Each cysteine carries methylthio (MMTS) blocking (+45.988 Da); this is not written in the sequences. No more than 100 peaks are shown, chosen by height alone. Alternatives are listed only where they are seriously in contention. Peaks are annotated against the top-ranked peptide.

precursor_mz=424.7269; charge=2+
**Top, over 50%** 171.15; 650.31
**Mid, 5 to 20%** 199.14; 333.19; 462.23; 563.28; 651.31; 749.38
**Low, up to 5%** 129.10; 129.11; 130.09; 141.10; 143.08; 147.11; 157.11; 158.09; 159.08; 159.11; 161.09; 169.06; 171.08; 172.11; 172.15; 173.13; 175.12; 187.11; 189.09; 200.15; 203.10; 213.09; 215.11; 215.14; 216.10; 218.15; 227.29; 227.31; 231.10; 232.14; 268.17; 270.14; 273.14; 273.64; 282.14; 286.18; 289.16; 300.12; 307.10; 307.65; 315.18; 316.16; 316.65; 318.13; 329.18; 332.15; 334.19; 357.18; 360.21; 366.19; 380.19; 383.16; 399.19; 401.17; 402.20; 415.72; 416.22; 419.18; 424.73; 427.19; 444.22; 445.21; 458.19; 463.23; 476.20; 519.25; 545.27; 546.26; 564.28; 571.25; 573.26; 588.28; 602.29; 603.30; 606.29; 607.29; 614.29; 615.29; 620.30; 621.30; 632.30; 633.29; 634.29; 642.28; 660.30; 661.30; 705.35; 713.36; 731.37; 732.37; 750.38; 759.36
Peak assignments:
129.11 imm R
157.11 y1-H2O
158.09 y1-NH3
159.08 int TG
159.11 int VS-CO
161.09 int ST-CO
171.08 int ST-H2O
171.15 a2
172.15 a2 isotope
175.12 y1
187.11 int VS
189.09 int ST
199.14 b2
200.15 b2 isotope
203.10 int TE-CO
213.09 int TE-H2O
215.11 y2-NH3
231.10 int TE
232.14 y2
268.17 b3-H2O
273.14 y5-H2O++
273.64 y5-H2O++ isotope
282.14 y5++
286.18 b3
300.12 int STE-H2O
315.18 y3-H2O
316.16 y3-NH3
316.65 y6-H2O++
318.13 int STE
332.15 int TET
333.19 y3
334.19 y3 isotope
366.19 y7-H2O++
419.18 int STET
424.73 precursor++
444.22 y4-H2O
445.21 y4-NH3
462.23 y4
463.23 y4 isotope
545.27 y5-H2O
546.26 y5-NH3
563.28 y5
564.28 y5 isotope
632.30 y6-H2O
633.29 y6-NH3
634.29 y6-NH3 isotope
650.31 y6
651.31 y6 isotope
731.37 y7-H2O
732.37 y7-H2O isotope
749.38 y7
750.38 y7 isotope
Possible peptides:
1) VVSTETGR [almost certain]
Monoisotopic mass: 847.4399 Da
Share of listed intensity explained: 91%
Bond coverage: 7 of 7
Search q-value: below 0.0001
From protein: Ras-related protein RABD1 (RABD1, Q9ZRE2)
Order taken from the database: none

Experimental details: Species sampled: Arabidopsis thaliana. Conditions of this sample: strain: Col-0; material: seedlings, 7-day-old; extract: streptavidin pull-down of biotinylated proteins, on-bead trypsin digest. Protease for the digest: trypsin. Data were collected with HCD fragmentation on Orbitrap Exploris 480.